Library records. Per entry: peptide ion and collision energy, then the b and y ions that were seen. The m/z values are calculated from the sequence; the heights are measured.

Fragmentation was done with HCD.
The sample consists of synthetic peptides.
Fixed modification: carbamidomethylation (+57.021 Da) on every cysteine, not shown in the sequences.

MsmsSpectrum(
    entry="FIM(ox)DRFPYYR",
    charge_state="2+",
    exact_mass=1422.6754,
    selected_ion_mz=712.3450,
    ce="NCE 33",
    ions=[(175.119, 549, "y1"), (261.160, 160, "b2"), (338.182, 60, "y2"), (451.238, 999, "y6^2"), (508.751, 100, "y7^2"), (582.269, 30, "y8^2"), (598.298, 350, "y4"), (638.811, 80, "y9^2"), (679.323, 80, "b5"), (745.367, 220, "y5"), (826.392, 30, "b6"), (1086.508, 60, "b8"), (1249.571, 60, "b9")]
)

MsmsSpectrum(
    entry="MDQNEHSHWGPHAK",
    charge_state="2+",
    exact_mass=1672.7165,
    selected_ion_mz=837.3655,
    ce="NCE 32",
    ions=[(147.113, 60, "y1"), (218.150, 290, "y2"), (247.075, 160, "b2"), (355.209, 360, "y3"), (375.133, 210, "b3"), (452.262, 559, "y4"), (489.176, 110, "b4"), (509.283, 959, "y5"), (528.760, 190, "y9^2"), (611.738, 120, "b10^2"), (618.219, 260, "b5"), (650.302, 210, "y11^2"), (660.265, 180, "b11^2"), (695.362, 999, "y6"), (714.332, 350, "y12^2"), (728.794, 849, "b12^2"), (755.278, 380, "b6"), (764.313, 280, "b13^2"), (771.845, 290, "y13^2"), (832.421, 649, "y7"), (842.310, 320, "b7"), (919.453, 879, "y8"), (979.369, 400, "b8"), (1056.512, 779, "y9"), (1165.448, 380, "b9"), (1185.555, 280, "y10"), (1222.469, 370, "b10"), (1299.598, 260, "y11"), (1456.581, 80, "b12")]
)

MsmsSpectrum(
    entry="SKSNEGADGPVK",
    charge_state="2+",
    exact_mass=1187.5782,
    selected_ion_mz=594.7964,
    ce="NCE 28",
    ions=[(147.113, 110, "y1"), (216.134, 450, "b2"), (303.166, 80, "b3"), (343.234, 30, "y3"), (400.255, 400, "y4"), (417.209, 20, "b4"), (472.209, 20, "b10^2"), (515.282, 40, "y5"), (546.252, 60, "b5"), (551.280, 110, "y11^2"), (643.341, 240, "y7"), (674.310, 30, "b7"), (772.384, 90, "y8"), (789.337, 230, "b8"), (846.359, 60, "b9"), (886.427, 160, "y9"), (973.458, 999, "y10"), (1042.480, 140, "b11")]
)

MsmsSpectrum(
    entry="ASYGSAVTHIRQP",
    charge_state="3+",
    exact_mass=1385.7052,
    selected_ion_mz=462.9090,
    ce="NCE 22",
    ions=[(116.071, 30, "y1"), (159.076, 200, "b2"), (376.214, 20, "y6^2"), (379.161, 10, "b4"), (400.230, 30, "y3"), (425.748, 10, "y7^2"), (461.267, 30, "y8^2"), (504.783, 110, "y9^2"), (513.314, 20, "y4"), (533.294, 689, "y10^2"), (614.825, 999, "y11^2"), (650.373, 30, "y5"), (658.341, 270, "y12^2"), (751.421, 30, "y6")]
)

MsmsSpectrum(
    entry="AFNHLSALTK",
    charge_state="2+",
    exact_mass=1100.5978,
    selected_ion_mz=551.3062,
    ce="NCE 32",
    ions=[(147.113, 752, "y1"), (219.113, 430, "b2"), (248.160, 999, "y2"), (333.156, 97, "b3"), (361.245, 150, "y3"), (371.188, 21, "b7^2"), (385.232, 537, "y7^2"), (427.730, 11, "b8^2"), (432.282, 150, "y4"), (442.253, 784, "y8^2"), (470.215, 376, "b4"), (478.253, 64, "b9^2"), (515.788, 473, "y9^2"), (519.314, 741, "y5"), (583.299, 419, "b5"), (632.398, 859, "y6"), (670.331, 236, "b6"), (741.368, 537, "b7"), (769.457, 644, "y7"), (854.452, 462, "b8"), (883.500, 559, "y8"), (955.500, 97, "b9"), (1030.568, 32, "y9")]
)

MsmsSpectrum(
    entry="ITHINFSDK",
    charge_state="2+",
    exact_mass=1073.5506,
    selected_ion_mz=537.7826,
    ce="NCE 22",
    ions=[(147.113, 40, "y1"), (215.139, 80, "b2"), (262.140, 20, "y2"), (349.172, 20, "y3"), (352.198, 110, "b3"), (430.717, 999, "y7^2"), (465.282, 50, "b4"), (481.241, 430, "y8^2"), (496.240, 30, "y4"), (579.325, 10, "b5"), (610.283, 120, "y5"), (723.367, 170, "y6"), (860.426, 210, "y7"), (928.452, 50, "b8"), (961.474, 40, "y8")]
)

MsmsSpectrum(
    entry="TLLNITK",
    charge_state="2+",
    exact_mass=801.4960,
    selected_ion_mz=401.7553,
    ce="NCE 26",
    ions=[(215.139, 250, "b2"), (248.160, 160, "y2"), (351.231, 30, "y6^2"), (361.245, 70, "y3"), (442.266, 60, "b4"), (475.287, 160, "y4"), (588.372, 999, "y5"), (701.456, 120, "y6")]
)

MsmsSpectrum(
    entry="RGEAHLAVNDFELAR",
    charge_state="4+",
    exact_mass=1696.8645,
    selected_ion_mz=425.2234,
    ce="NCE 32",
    ions=[(175.119, 320, "y1"), (180.124, 30, "y3^2"), (246.156, 260, "y2"), (276.138, 470, "b5^2"), (332.680, 619, "b6^2"), (343.172, 40, "b3"), (359.240, 619, "y3"), (368.198, 999, "b7^2"), (414.210, 90, "b4"), (417.733, 270, "b8^2"), (474.754, 210, "b9^2"), (488.283, 629, "y4"), (532.268, 569, "b10^2"), (551.268, 440, "b5"), (635.351, 60, "y5"), (664.353, 140, "b6"), (735.390, 120, "b7"), (750.378, 10, "y6"), (834.458, 40, "b8"), (1063.528, 20, "b10")]
)

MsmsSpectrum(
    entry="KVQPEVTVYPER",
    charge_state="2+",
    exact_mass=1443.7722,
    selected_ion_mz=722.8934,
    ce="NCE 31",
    ions=[(175.119, 60, "y1"), (228.171, 30, "b2"), (356.229, 230, "b3"), (401.214, 90, "y3"), (545.282, 60, "y9^2"), (564.278, 100, "y4"), (582.325, 20, "b5"), (609.312, 30, "y10^2"), (663.346, 50, "y5"), (764.394, 150, "y6"), (863.462, 90, "y7"), (992.505, 60, "y8"), (1044.572, 20, "b9"), (1089.557, 999, "y9"), (1217.616, 150, "y10"), (1316.684, 90, "y11")]
)